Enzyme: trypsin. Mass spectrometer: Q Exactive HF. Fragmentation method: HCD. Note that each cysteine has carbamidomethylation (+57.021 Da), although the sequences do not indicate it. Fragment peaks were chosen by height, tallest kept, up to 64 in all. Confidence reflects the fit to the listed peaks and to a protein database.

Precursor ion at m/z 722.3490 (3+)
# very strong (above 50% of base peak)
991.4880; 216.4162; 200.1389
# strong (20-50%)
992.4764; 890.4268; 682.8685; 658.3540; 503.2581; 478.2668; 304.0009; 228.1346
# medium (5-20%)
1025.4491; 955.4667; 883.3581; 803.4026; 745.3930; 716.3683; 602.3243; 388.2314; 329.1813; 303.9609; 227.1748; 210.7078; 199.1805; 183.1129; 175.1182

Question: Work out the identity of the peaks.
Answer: 175.1182 y1 | 200.1389 a2 | 228.1346 b2 | 329.1813 b3 | 388.2314 y3 | 503.2581 y4 | 602.3243 y5 | 716.3683 y6 | 803.4026 y7 | 890.4268 y8 | 991.4880 y9

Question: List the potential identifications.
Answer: NITALDDSGSSITSSNVDNVR (firm)